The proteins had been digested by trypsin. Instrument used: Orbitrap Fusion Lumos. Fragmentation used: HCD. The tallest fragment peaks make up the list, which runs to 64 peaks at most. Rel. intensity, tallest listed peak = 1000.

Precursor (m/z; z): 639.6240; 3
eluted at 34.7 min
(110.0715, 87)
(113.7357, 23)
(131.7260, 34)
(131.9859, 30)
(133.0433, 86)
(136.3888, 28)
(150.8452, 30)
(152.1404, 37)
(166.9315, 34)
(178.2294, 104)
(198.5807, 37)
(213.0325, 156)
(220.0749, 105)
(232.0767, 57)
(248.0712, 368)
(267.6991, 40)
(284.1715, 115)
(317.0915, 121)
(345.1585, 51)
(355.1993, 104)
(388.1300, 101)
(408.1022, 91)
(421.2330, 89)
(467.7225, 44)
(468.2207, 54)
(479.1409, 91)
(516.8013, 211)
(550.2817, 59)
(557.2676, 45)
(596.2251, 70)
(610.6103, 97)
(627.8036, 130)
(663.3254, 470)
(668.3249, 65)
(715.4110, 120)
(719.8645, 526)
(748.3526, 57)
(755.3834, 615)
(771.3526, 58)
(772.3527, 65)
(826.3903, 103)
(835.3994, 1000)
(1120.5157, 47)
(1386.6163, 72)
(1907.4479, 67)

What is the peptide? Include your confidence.
1. SC[+57.0215]C[+57.0215]AIASQFRADEHHK | 99%

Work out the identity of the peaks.
y(2)	284.1715
y(3)	421.2330
y(4)	550.2817
y(10)++	627.8036
y(11)++	663.3254
y(12)++	719.8645
y(13)++	755.3834
y(14)++	835.3994
y(14)+++	557.2676
y(15)+++	610.6103
b(2)	248.0712
b(3)	408.1022
b(4)	479.1409
y(14)-H2O++	826.3903
a(2)	220.0749
internal C[+57.0215]A	232.0767
internal C[+57.0215]AI	345.1585
immonium H	110.0715
immonium C(cam)	133.0433